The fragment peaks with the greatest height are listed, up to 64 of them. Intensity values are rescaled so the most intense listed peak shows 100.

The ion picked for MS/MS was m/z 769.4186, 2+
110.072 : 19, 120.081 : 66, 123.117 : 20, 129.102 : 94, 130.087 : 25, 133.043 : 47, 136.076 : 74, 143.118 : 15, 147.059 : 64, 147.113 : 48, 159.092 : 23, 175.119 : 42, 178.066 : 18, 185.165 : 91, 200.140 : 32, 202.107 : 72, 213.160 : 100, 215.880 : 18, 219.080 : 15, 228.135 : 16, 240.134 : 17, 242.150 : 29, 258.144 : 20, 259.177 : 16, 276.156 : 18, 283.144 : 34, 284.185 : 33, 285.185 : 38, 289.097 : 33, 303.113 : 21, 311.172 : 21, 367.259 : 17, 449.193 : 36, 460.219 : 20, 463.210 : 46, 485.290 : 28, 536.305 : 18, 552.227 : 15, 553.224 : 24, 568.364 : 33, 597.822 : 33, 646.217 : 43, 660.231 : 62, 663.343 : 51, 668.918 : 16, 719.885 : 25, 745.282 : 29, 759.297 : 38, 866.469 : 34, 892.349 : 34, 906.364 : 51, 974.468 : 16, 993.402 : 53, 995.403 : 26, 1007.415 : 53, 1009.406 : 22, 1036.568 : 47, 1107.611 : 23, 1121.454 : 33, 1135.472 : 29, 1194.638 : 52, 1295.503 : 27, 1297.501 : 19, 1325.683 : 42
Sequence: VLMSAGLSKDLFEK (very high)
Molecular formula: C69H116N16O21S; Monoisotopic mass: 1536.8222 Da; Error: +0.3 ppm; Cleavages seen: 9 of 13; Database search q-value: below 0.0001; Protein match: 50S ribosomal protein L24, chloroplastic (Esi_0091_0005, D7G8N0); Order not shown by the fragments: G6-L7, S8-D10, L11-F12
Assigned peaks: {"immonium F": 120.081, "y_1-H2O": 129.102, "y_1-NH3": 130.087, "y_1": 147.113, "a_2": 185.165, "b_2": 213.160, "internal-AGL": 242.150, "y_2-H2O": 258.144, "y_2": 276.156, "y_4": 536.305, "y_11 2+": 597.822, "y_12 2+": 663.343, "y_13 2+": 719.885, "y_7": 866.469, "y_9": 1036.568, "y_10": 1107.611, "y_11": 1194.638, "y_12": 1325.683}

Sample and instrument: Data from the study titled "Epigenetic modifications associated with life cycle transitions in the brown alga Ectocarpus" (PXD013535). Biological source: Ectocarpus siliculosus. Experimental condition: strain: Ec32; material: histones from isolated nuclei; extract: acid-extracted histones, SDS-PAGE gel band, protease digest. Digestion enzyme: trypsin. Measured on Q Exactive HF-X (HCD).